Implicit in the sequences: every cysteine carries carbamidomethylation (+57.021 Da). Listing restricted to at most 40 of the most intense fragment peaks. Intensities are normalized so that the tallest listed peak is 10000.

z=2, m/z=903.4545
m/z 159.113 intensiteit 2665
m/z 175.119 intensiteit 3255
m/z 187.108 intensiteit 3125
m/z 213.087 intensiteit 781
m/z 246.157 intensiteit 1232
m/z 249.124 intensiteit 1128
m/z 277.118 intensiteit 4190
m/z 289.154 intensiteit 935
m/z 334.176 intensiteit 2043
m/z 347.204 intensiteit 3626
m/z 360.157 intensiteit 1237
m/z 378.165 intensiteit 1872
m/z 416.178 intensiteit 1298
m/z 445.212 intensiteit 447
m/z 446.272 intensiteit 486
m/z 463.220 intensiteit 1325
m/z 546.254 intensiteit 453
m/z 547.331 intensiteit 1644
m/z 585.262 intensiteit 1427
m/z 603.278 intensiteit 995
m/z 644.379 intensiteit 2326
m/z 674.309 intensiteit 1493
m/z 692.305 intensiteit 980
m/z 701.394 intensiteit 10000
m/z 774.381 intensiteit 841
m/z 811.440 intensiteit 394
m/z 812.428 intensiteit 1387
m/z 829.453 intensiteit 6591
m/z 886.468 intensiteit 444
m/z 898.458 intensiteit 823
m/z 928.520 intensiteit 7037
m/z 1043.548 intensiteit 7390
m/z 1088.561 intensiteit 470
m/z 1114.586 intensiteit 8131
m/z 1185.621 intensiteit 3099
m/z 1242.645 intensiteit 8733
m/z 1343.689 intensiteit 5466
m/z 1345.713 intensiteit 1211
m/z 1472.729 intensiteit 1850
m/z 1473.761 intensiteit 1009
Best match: SVFETGAADVQGPTVTAR
Match probability: 0.99
Precursor mass error: -0.6 ppm
Matched intensity: 89%
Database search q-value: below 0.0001
Species: Frankia alni
Precursor neutral mass: 1804.894 Da
Order not shown by the fragments: S1-V2, P13-T14
Annotated peaks: {"175.119": "y1", "246.157": "y2", "347.204": "y3", "446.272": "y4", "644.379": "y6", "701.394": "y7", "829.453": "y8", "928.520": "y9", "1043.548": "y10", "1114.586": "y11", "1185.621": "y12", "1242.645": "y13", "1343.689": "y14", "1472.729": "y15", "187.108": "b2", "334.176": "b3", "463.220": "b4", "811.440": "y8-H2O", "812.428": "y8-NH3", "445.212": "b4-H2O", "546.254": "b5-H2O", "603.278": "b6-H2O", "674.309": "b7-H2O", "159.113": "a2", "249.124": "internal FE-CO", "277.118": "internal FE", "360.157": "internal FET-H2O", "378.165": "internal FET"}

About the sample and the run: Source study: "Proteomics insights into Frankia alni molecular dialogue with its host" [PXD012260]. The material is from Frankia alni ACN14a. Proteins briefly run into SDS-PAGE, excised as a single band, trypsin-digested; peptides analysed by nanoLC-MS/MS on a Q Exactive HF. Sample conditions: strain: ACN14a. The digesting enzyme was trypsin.